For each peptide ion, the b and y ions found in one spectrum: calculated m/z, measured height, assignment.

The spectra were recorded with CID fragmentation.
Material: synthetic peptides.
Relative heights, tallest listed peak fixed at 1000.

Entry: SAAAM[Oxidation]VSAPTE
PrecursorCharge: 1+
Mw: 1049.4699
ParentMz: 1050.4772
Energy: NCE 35
moz: [346.161, 417.198, 448.186, 504.230, 547.254, 603.298, 634.286, 705.324, 750.334, 802.376, 821.371, 892.408, 903.424]
rel: [10, 20, 20, 30, 170, 50, 190, 1000, 40, 80, 10, 70, 230]
assignment: ["y3", "y4", "b5", "y5", "b6", "y6", "b7", "b8", "y7", "b9", "y8", "y9", "b10"]

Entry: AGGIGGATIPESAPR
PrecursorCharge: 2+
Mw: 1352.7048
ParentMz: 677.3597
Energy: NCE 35
moz: [272.172, 299.171, 343.209, 356.193, 385.214, 413.214, 430.241, 484.251, 584.820, 585.299, 613.330, 656.336, 698.383, 769.420, 870.468, 924.479, 941.505, 998.527, 1011.511, 1055.548, 1082.548]
rel: [40, 30, 20, 20, 20, 10, 40, 60, 20, 70, 30, 1000, 170, 160, 290, 10, 80, 130, 20, 250, 40]
assignment: ["y2", "b4", "y3", "b5", "y7 2+", "b6", "y4", "b7", "y12 2+", "b8", "y13 2+", "y6", "b9", "y7", "y8", "b11", "y9", "y10", "b12", "y11", "b13"]

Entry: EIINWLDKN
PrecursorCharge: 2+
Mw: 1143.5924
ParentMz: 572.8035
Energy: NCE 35
moz: [243.134, 245.137, 261.156, 338.177, 356.218, 376.183, 395.198, 451.740, 470.261, 489.267, 506.777, 508.282, 656.340, 675.346, 769.424, 789.389, 884.451, 902.473, 1012.546]
rel: [341, 11, 205, 477, 148, 466, 34, 386, 57, 557, 193, 68, 136, 216, 159, 1000, 148, 330, 455]
assignment: ["b2", "y4 2+", "y2", "y5 2+", "b3", "y3", "y6 2+", "y7 2+", "b4", "y4", "b8 2+", "y8 2+", "b5", "y5", "b6", "y6", "b7", "y7", "b8"]

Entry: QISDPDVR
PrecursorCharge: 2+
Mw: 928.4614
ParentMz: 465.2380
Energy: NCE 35
moz: [175.119, 242.150, 243.637, 274.187, 301.151, 329.182, 344.667, 389.214, 401.209, 444.209, 486.267, 601.294, 656.289, 688.326]
rel: [40, 60, 60, 420, 20, 10, 150, 20, 20, 90, 1000, 120, 140, 280]
assignment: ["y1", "b2", "y4 2+", "y2", "y5 2+", "b3", "y6 2+", "y3", "y7 2+", "b4", "y4", "y5", "b6", "y6"]

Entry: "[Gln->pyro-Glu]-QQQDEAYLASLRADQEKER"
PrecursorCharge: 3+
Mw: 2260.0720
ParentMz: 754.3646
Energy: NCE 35
moz: [240.098, 345.182, 368.156, 432.257, 483.183, 516.265, 572.807, 612.226, 616.323, 651.842, 683.263, 689.358, 708.384, 789.915, 825.434, 846.326, 875.422, 889.955, 947.469, 959.411, 1011.498, 1030.448, 1031.523, 1043.987, 1572.729]
rel: [60, 30, 160, 30, 160, 60, 80, 100, 250, 480, 170, 50, 630, 810, 1000, 100, 30, 520, 700, 40, 180, 10, 20, 20, 10]
assignment: ["b2", "y5 2+", "b3", "y3", "b4", "y8 2+", "y9 2+", "b5", "y10 2+", "y11 2+", "b6", "y5", "y12 2+", "y13 2+", "y14 2+", "b7", "y7", "y15 2+", "y16 2+", "b8", "y17 2+", "b9", "y8", "b18 2+", "b14"]

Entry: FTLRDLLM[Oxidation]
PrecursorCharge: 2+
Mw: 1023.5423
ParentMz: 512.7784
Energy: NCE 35
moz: [166.053, 249.123, 279.137, 373.713, 388.720, 392.221, 430.255, 439.244, 507.248, 518.309, 633.336, 663.349, 746.420, 776.433, 859.504, 877.481]
rel: [320, 90, 220, 20, 30, 30, 60, 50, 20, 50, 50, 120, 280, 300, 1000, 30]
assignment: ["y1", "b2", "y2", "b6 2+", "y6 2+", "y3", "b7 2+", "y7 2+", "y4", "b4", "b5", "y5", "b6", "y6", "b7", "y7"]

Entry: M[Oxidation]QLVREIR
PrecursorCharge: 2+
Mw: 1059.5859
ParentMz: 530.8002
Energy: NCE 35
moz: [175.119, 276.101, 288.203, 389.185, 393.253, 417.246, 457.283, 488.254, 644.355, 773.397, 886.482]
rel: [100, 20, 1000, 20, 10, 20, 10, 20, 20, 940, 120]
assignment: ["y1", "b2", "y2", "b3", "y6 2+", "y3", "y7 2+", "b4", "b5", "b6", "b7"]

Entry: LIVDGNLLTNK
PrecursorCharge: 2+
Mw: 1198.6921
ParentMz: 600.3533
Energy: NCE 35
moz: [227.175, 261.156, 326.244, 362.203, 441.271, 475.287, 487.269, 498.292, 543.811, 588.372, 612.335, 702.414, 725.419, 759.436, 838.503, 874.463, 939.551, 973.531, 1053.594, 1086.615]
rel: [190, 20, 40, 130, 70, 70, 220, 10, 50, 40, 10, 40, 40, 150, 70, 310, 30, 1000, 20, 10]
assignment: ["b2", "y2", "b3", "y3", "b4", "y4", "y9 2+", "b5", "y10 2+", "y5", "b6", "y6", "b7", "y7", "b8", "y8", "b9", "y9", "b10", "y10"]

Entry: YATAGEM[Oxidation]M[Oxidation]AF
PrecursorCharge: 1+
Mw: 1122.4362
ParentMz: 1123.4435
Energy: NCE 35
moz: [384.159, 531.194, 593.257, 660.237, 717.258, 740.292, 788.295, 887.327, 889.343, 958.365, 960.380]
rel: [41, 316, 61, 112, 296, 143, 490, 194, 1000, 623, 31]
assignment: ["y3", "y4", "b6", "y5", "y6", "b7", "y7", "b8", "y8", "b9", "y9"]

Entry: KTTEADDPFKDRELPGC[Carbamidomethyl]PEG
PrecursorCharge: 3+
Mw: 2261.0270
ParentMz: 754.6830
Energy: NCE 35
moz: [302.135, 462.165, 503.230, 531.277, 616.240, 624.791, 629.298, 646.304, 702.832, 729.324, 761.331, 767.363, 808.872, 823.905, 858.366, 866.386, 872.431, 900.942, 901.904, 966.426, 980.957, 1005.452, 1014.467, 1016.949, 1067.473, 1129.494]
rel: [200, 30, 20, 10, 450, 40, 40, 70, 20, 150, 220, 40, 110, 920, 20, 30, 60, 60, 60, 30, 1000, 50, 40, 140, 390, 30]
assignment: ["y3", "y4", "b9 2+", "b5", "y6", "b11 2+", "y11 2+", "b6", "y12 2+", "y7", "b7", "b13 2+", "y14 2+", "b14 2+", "y8", "y15 2+", "b15 2+", "b16 2+", "y16 2+", "y17 2+", "b17 2+", "b9", "y9", "y18 2+", "y19 2+", "y10"]

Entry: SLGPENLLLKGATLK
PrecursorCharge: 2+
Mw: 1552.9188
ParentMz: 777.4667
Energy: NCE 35
moz: [260.197, 361.245, 432.282, 484.240, 489.303, 533.319, 535.850, 561.830, 597.348, 598.283, 600.372, 617.398, 647.872, 648.898, 677.409, 704.414, 711.367, 730.482, 733.951, 824.451, 843.566, 937.535, 1065.630, 1070.693, 1122.652, 1193.689, 1199.736, 1294.737, 1296.789, 1353.810, 1407.821]
rel: [40, 120, 50, 30, 450, 10, 20, 20, 60, 30, 90, 20, 20, 290, 1000, 20, 50, 10, 40, 30, 10, 10, 210, 130, 30, 80, 30, 40, 30, 40, 70]
assignment: ["y2", "y3", "y4", "b5", "y5", "b10 2+", "y10 2+", "b11 2+", "b12 2+", "b6", "y11 2+", "y6", "b13 2+", "y12 2+", "y13 2+", "b14 2+", "b7", "y7", "y14 2+", "b8", "y8", "b9", "b10", "y10", "b11", "b12", "y11", "b13", "y12", "y13", "b14"]

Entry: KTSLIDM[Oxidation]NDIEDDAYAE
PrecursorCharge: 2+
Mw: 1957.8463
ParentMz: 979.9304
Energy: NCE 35
moz: [382.161, 430.266, 453.198, 460.231, 543.350, 568.225, 574.287, 658.377, 683.252, 696.322, 753.835, 789.354, 805.412, 812.294, 870.885, 906.404, 919.455, 925.379, 1034.482, 1040.406, 1147.566, 1154.448, 1276.609, 1301.484, 1391.636, 1416.511, 1506.663, 1529.595, 1577.700, 1642.679, 1729.711, 1740.763]
rel: [110, 60, 30, 20, 290, 30, 40, 120, 180, 20, 50, 240, 350, 190, 660, 1000, 90, 160, 120, 30, 400, 70, 250, 80, 140, 200, 120, 60, 420, 20, 10, 90]
assignment: ["y3", "b4", "y4", "b8 2+", "b5", "y5", "b10 2+", "b6", "y6", "b12 2+", "b13 2+", "b14 2+", "b7", "y7", "b15 2+", "b16 2+", "b8", "y8", "b9", "y9", "b10", "y10", "b11", "y11", "b12", "y12", "b13", "y13", "b14", "y14", "y15", "b15"]